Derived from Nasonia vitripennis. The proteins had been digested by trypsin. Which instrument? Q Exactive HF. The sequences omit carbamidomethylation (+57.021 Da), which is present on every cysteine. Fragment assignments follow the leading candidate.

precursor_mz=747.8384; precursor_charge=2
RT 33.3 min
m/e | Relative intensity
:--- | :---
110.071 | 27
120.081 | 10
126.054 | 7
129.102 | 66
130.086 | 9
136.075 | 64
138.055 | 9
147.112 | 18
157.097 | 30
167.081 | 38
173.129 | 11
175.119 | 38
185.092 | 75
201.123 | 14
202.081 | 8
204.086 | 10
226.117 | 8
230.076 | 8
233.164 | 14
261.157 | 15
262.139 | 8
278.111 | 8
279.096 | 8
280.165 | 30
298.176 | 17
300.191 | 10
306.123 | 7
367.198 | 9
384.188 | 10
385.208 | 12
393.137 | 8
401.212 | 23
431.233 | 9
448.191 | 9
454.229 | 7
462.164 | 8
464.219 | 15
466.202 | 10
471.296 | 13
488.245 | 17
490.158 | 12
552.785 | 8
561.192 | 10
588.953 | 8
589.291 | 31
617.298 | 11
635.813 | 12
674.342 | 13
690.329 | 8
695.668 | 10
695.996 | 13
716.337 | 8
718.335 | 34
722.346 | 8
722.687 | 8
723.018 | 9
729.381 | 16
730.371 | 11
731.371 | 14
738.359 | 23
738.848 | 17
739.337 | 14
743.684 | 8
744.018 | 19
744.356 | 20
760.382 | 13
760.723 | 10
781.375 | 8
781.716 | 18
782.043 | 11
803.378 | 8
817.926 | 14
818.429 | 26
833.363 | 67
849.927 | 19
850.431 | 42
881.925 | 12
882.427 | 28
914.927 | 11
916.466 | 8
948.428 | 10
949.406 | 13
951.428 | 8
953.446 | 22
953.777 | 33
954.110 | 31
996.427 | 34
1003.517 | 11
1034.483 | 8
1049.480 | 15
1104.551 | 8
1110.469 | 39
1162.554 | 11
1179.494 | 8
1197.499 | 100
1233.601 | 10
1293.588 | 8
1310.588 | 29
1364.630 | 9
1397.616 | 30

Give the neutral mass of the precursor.
It comes to 1493.662 Da, via (m/z − 1.00728) × 2.

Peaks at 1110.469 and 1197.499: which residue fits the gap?
The interval measures 87.030 and matches serine (S), residue mass 87.032.

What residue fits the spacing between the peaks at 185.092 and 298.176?
The residue matching the gap of 113.084 is leucine or isoleucine (L/I), residue mass 113.084.

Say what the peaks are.
175.12 is y1, 401.21 is y3, 488.25 is y4, 589.29 is y5, 718.34 is y6, 833.36 is y7, 996.43 is y8, 1110.47 is y9, 1197.50 is y10, 1310.59 is y11, 1397.62 is y12, 185.09 is b2, 298.18 is b3, 385.21 is b4, 384.19 is y3-NH3, 1179.49 is y10-H2O, 167.08 is b2-H2O, 280.17 is b3-H2O, 367.20 is b4-H2O, 157.10 is a2, 173.13 is int SI-CO, 201.12 is int SI, 202.08 is int SN, 278.11 is int NY, 279.10 is int YD, 393.14 is int NYD, 136.08 is immonium Y

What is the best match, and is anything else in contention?
PSISNYDETSPER (prob. 0.99)

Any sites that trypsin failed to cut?
None present.

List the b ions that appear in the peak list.
b2, b3 and b4.